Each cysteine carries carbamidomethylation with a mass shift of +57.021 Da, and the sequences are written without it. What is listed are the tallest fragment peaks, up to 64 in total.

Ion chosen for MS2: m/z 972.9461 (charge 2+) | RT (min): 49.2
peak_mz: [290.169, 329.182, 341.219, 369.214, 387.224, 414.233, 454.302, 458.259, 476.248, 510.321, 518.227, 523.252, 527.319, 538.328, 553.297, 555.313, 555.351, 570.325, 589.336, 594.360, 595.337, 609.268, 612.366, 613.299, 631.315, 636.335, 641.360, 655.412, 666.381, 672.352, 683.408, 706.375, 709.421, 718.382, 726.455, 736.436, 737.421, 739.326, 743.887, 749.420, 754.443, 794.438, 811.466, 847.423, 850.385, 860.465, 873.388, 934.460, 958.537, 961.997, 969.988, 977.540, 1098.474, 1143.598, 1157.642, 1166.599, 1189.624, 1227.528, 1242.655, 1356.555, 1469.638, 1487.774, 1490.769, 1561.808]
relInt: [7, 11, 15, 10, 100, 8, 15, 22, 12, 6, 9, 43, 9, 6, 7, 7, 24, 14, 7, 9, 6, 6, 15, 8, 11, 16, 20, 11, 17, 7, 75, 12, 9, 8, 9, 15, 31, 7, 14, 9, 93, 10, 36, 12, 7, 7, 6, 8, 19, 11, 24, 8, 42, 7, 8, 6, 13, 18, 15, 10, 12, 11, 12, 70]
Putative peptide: LSQFLEEPFDEFSNDK (90%)
Cleavages seen: 6 of 15
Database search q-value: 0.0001
Measured neutral mass: 1943.878 Da
Stretches of unproven order: L1-Q3, P8-D10, E11-K16
Peaks accounted for:
739.326	y6
1098.474	y9
1227.528	y10
1356.555	y11
1469.638	y12
329.182	b3
476.248	b4
589.336	b5
718.382	b6
847.423	b7

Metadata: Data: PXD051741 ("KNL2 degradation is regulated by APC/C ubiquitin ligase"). Biological source: Arabidopsis thaliana. GS-tagged KNL2 was affinity-purified on IgG magnetic beads from PSB-D cell extracts, separated by SDS-PAGE, and the gel lanes were sliced and digested in-gel with trypsin. Peptides were run on a C18 nanoLC coupled to a maXis plus UHR-QTOF with DDA and CID. Experimental condition: extract: IgG bead affinity purification, in-gel tryptic digest. Proteins were digested with trypsin. Which instrument? maXis.